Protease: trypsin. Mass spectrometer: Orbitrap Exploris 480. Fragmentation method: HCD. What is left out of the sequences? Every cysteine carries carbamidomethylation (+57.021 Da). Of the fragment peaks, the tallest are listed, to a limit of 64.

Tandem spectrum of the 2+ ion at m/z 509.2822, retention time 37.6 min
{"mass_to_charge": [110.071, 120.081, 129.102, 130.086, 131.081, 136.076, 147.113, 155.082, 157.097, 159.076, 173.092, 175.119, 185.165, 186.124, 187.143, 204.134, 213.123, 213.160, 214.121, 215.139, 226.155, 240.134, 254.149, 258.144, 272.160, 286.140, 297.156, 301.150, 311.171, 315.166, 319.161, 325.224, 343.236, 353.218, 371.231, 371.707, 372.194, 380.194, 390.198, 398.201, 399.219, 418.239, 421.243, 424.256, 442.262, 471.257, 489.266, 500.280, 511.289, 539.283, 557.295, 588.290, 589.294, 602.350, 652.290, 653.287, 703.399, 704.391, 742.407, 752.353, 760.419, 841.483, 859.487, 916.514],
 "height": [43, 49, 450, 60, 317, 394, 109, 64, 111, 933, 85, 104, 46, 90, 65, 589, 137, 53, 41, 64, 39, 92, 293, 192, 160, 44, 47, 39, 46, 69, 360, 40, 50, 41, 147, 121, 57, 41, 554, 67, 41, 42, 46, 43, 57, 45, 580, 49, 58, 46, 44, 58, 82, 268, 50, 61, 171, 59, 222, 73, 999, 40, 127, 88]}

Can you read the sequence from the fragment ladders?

The 2+ precursor at m/z 509.2822 corresponds to a neutral mass of 1016.550 Da.

y series, read from the C-terminus, starting from water plus a proton (19.018):
y1 147.113: +128.095 = K
y2 204.134: +57.021 = G
y3 319.161: +115.027 = D
y4 390.198: +71.037 = A
y5 489.266: +99.068 = V
y6 602.350: +113.084 = L/I
y7 703.399: +101.049 = T
y8 760.419: +57.020 = G
y9 859.487: +99.068 = V
y10 916.514: +57.027 = G
Final y -> MH+: 101.04 = T

From a start of one proton (1.007), the b ions read from the N-terminal end:
b2 159.076: +158.069 = a gap, perhaps A + S, or G + T
b3 258.144: +99.068 = V
b4 315.166: +57.022 = G

Match = TGVGTIVADGK, mass (calc.) = 1016.550 Da. The masses do not tell L from I, so that choice is not read from the ladders.

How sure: 0.99
Marked peaks:
- 760.42: y8
- 159.08: b2
- 204.13: y2
- 489.27: y5
- 390.20: y4
- 129.10: y1-H2O
- 319.16: y3
- 131.08: a2
- 254.15: internal GTI-H2O
- 602.35: y6
- 742.41: y8-H2O
- 258.14: b3
- 703.40: y7
- 272.16: internal GTI
- 371.23: internal VGTI
- 859.49: y9
- 371.71: y8-H2O(2+)
- 157.10: internal GV
- 147.11: y1
- 240.13: b3-H2O
- 186.12: y2-H2O
- 916.51: y10
- 315.17: b4
- 398.20: b5-H2O
- 187.14: internal TI-CO
- 215.14: internal TI
- 130.09: y1-NH3
- 511.29: b6-H2O
- 213.16: internal IV
- 500.28: parent-H2O(2+)
- 297.16: b4-H2O
- 185.17: internal IV-CO
- 421.24: y9-H2O(2+)
- 471.26: y5-H2O
- 286.14: internal VAD
- 214.12: internal GVG
- 841.48: y9-H2O
- 301.15: y3-H2O